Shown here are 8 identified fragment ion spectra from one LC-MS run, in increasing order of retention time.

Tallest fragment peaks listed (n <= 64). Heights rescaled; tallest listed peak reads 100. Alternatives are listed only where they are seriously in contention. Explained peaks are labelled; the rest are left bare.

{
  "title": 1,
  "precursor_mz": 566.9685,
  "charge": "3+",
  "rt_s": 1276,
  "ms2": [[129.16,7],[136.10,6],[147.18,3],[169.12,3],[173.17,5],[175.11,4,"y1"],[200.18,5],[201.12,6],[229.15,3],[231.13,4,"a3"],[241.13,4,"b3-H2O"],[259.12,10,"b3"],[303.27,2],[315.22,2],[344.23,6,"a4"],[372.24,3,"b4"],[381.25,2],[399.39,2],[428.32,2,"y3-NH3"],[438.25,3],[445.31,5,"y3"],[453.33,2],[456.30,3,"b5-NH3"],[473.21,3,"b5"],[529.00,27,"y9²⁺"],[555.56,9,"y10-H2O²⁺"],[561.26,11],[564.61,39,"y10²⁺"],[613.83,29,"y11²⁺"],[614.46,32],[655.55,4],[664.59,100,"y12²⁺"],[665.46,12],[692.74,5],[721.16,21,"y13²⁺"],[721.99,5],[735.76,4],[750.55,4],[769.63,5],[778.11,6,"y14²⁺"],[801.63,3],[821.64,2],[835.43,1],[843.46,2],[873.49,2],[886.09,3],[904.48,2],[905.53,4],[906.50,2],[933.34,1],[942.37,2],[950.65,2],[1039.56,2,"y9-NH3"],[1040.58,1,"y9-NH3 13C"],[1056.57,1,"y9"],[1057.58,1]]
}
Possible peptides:
1. GSNLTVAPVVNSDNRR (99%)
Elemental formula: C69H119N25O25; Monoisotopic mass: 1697.8809 Da; Mass error: +1.6 ppm; Neutral mass: 1697.884 Da

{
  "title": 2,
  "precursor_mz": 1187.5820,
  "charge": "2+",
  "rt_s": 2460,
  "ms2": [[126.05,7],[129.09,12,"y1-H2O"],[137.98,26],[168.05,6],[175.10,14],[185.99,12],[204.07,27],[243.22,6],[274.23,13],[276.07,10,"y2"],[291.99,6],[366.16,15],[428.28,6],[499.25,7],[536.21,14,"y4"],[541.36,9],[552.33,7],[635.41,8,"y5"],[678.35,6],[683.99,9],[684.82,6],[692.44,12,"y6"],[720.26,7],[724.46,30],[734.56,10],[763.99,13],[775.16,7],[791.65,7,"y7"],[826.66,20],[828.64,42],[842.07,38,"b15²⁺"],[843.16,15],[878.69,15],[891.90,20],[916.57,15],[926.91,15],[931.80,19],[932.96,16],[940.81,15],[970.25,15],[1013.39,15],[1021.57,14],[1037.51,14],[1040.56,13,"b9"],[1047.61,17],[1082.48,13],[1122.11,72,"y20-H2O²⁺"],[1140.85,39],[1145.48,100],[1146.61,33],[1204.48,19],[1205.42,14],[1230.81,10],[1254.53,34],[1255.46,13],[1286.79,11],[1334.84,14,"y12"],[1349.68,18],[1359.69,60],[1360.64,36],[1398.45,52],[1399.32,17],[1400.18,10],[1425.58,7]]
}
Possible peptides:
1. LLEAEQRAENAETQVGVMEEK (90%)
Elemental formula: C98H164N28O38S; Monoisotopic mass: 2373.1482 Da; Mass error: +0.5 ppm; Neutral mass: 2373.149 Da

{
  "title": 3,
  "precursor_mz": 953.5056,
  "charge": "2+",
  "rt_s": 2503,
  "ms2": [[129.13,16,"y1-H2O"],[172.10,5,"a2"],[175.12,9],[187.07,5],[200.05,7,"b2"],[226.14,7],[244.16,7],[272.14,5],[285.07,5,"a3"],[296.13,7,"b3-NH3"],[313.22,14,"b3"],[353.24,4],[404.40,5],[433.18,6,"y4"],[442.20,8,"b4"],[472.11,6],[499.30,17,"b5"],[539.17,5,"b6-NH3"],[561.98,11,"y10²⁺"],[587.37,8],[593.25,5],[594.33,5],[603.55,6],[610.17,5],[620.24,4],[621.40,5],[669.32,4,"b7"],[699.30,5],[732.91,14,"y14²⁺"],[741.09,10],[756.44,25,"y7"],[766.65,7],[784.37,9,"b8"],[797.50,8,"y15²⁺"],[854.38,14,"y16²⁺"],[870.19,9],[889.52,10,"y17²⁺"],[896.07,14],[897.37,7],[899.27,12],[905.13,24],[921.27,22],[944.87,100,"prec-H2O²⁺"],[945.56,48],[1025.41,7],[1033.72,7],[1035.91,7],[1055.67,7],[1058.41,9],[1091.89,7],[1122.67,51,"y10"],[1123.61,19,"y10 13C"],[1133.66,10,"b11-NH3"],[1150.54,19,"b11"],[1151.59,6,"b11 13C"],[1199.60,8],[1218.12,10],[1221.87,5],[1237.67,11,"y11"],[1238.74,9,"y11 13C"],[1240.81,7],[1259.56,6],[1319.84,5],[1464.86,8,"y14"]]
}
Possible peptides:
1. QALEGGIDPLRPPEANTK (99%)
Elemental formula: C82H136N24O28; Monoisotopic mass: 1904.9956 Da; Mass error: +0.6 ppm; Neutral mass: 1904.997 Da

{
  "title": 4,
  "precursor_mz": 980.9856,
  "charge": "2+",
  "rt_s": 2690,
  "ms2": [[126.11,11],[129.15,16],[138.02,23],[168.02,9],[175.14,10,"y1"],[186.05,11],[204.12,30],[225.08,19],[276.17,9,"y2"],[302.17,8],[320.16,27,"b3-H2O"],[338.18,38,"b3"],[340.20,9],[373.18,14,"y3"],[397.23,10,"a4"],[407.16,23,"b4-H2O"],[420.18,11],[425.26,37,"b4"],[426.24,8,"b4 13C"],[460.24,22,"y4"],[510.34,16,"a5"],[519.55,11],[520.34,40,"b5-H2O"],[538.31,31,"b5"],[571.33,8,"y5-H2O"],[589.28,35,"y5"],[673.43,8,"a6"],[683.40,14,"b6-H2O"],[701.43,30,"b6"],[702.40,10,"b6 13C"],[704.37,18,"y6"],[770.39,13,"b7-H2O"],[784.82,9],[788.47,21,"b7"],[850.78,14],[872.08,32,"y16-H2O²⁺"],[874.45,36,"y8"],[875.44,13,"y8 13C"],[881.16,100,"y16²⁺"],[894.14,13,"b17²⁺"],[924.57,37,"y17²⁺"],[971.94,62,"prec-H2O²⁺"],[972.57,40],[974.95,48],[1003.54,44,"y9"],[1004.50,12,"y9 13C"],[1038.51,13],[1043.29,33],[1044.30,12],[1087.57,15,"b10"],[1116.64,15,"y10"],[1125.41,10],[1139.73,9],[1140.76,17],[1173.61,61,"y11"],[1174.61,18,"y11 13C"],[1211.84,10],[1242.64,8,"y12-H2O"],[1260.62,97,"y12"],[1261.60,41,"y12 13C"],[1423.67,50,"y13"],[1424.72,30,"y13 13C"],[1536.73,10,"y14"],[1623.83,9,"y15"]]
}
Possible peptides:
1. ISHSLYSGIEGLDESPTR (99%)
Elemental formula: C84H133N23O31; Monoisotopic mass: 1959.9538 Da; Mass error: +1.5 ppm; Neutral mass: 1959.957 Da

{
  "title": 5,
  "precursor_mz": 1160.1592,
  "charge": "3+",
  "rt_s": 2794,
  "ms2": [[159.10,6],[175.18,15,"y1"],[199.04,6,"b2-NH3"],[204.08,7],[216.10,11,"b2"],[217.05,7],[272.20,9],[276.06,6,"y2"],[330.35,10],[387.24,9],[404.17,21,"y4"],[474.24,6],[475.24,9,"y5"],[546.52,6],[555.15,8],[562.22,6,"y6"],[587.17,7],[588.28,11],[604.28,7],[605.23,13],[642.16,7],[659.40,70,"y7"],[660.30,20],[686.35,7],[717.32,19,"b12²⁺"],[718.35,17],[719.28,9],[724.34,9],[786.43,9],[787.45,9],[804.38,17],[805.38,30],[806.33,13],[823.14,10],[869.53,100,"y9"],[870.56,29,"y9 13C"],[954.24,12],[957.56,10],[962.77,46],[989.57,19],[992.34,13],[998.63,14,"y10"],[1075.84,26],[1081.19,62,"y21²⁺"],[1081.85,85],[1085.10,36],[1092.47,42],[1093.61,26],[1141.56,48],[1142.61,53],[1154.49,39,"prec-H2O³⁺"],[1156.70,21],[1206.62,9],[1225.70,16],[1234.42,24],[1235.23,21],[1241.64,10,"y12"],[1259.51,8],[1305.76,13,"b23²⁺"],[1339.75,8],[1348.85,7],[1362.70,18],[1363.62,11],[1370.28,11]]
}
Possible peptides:
1. SQSELDDQHDYDSVASDEDTDQEPLPSAGATR (90%)
Elemental formula: C140H212N40O64; Monoisotopic mass: 3477.4564 Da; Mass error: -0.2 ppm; Neutral mass: 3477.456 Da

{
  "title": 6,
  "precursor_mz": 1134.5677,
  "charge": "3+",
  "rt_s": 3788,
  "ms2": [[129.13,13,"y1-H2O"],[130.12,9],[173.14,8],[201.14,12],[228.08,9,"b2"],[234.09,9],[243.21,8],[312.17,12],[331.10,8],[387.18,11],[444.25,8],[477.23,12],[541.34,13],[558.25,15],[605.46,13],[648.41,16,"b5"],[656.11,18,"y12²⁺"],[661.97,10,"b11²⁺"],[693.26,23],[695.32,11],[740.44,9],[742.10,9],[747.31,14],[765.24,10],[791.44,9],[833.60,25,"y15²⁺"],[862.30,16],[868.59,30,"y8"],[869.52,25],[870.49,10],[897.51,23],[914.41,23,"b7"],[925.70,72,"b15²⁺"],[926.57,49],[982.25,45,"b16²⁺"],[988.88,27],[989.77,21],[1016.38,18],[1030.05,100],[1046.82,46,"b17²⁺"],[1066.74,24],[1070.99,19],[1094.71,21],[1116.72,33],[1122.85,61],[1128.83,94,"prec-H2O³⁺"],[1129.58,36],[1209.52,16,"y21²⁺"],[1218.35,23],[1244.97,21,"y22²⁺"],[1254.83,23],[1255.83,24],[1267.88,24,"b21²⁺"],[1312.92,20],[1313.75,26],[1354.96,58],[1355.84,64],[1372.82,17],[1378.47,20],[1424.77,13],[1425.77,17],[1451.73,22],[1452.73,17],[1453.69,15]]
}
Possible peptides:
1. LNEQYEHASIHLWDLLEGKEKPVCGTTYK (90%)
Elemental formula: C153H233N39O47S; Monoisotopic mass: 3400.6762 Da; Mass error: +1.5 ppm; Neutral mass: 3400.681 Da

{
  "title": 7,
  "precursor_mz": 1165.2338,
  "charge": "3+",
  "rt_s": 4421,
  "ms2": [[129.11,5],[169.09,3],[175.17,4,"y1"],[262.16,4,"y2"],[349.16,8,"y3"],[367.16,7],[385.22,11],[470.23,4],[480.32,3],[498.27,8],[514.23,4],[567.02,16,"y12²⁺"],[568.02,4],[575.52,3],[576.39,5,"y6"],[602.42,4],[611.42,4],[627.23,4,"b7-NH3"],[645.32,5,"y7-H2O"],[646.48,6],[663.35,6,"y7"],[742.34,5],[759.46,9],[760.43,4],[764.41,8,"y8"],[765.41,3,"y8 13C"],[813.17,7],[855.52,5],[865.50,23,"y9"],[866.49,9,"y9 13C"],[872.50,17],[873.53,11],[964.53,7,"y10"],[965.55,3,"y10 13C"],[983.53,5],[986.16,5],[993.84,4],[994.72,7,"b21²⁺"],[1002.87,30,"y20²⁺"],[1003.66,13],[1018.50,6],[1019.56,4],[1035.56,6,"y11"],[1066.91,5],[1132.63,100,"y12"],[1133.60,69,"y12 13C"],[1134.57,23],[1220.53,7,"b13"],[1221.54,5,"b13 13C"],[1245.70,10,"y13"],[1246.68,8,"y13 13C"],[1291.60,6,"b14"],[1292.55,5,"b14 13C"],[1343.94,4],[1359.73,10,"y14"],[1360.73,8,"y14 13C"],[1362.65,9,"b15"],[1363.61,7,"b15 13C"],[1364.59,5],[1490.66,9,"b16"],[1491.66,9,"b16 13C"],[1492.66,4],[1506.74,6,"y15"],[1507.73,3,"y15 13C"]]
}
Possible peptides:
1. KLNSSGGGDSDMAAAQPGTEIFNLPAVTTSGAVSSR (98%)
Elemental formula: C145H237N43O55S; Monoisotopic mass: 3492.6791 Da; Mass error: +0.1 ppm; Neutral mass: 3492.680 Da

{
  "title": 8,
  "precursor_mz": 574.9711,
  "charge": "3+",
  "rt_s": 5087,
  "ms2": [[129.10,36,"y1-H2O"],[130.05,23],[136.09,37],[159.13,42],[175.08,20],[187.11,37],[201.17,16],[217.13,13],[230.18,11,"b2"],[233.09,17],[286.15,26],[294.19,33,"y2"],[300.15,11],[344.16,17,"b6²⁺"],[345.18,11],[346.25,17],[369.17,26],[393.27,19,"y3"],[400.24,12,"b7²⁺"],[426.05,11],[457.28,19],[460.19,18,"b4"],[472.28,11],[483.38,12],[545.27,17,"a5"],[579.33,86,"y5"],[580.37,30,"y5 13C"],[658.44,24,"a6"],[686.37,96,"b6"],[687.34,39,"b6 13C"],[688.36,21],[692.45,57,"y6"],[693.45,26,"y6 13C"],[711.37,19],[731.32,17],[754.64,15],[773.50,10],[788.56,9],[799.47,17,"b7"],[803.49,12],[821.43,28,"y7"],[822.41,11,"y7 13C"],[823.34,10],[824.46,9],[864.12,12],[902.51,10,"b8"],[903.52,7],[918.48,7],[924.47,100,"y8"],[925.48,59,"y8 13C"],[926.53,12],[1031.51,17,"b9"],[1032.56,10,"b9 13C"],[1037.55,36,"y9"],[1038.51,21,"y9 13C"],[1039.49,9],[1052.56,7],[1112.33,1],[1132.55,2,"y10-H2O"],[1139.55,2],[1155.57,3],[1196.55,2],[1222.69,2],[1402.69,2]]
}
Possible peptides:
1. TKDDIIICEIGEVFK (99%)
Elemental formula: C77H127N17O25S; Monoisotopic mass: 1721.8910 Da; Mass error: +0.3 ppm; Neutral mass: 1721.891 Da

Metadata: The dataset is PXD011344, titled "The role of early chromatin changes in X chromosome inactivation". The sample analysed here came from Mus musculus. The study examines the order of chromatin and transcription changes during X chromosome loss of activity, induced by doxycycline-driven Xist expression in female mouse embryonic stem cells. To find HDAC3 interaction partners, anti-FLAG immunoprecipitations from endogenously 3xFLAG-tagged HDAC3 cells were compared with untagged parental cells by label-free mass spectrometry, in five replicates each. Conditions of this sample: strain: TX1072 female embryonic stem cell line or derived clone; material: embryonic stem cell nuclear extract; extract: anti-FLAG immunoprecipitation, on-bead digest. Protease used: trypsin. The instrument was Orbitrap Fusion, and the fragmentation method was HCD. Fragment tolerance: 0.5 m/z.